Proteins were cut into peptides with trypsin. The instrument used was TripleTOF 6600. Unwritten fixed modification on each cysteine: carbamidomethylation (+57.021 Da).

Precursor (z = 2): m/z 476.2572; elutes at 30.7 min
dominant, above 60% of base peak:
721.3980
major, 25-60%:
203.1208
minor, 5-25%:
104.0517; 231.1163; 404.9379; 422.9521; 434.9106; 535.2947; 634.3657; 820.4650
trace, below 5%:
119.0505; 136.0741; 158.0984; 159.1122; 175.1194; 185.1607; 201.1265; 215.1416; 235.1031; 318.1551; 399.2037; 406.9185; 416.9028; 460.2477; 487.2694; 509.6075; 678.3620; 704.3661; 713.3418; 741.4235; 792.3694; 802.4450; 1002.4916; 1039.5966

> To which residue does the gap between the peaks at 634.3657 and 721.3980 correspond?
The interval measures 87.0323 and matches serine (S), residue mass 87.0320.

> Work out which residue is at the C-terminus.
That is arginine (R).

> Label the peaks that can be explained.
- 175.1194: y1
- 535.2947: y4
- 634.3657: y5
- 721.3980: y6
- 820.4650: y7
- 231.1163: b2
- 704.3661: y6-NH3
- 399.2037: b4-H2O
- 203.1208: a2
- 104.0517: imm M

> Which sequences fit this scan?
- MVSVNVFR (99%)

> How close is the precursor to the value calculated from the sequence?
Error -1.0 ppm vs. calculated m/z 476.2577.

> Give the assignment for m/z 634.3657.
The peak at m/z 634.3657 belongs to y5, i.e. the last 5 residues (VNVFR), charge 1+.

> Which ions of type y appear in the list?
y1, y4, y5, y6 and y7.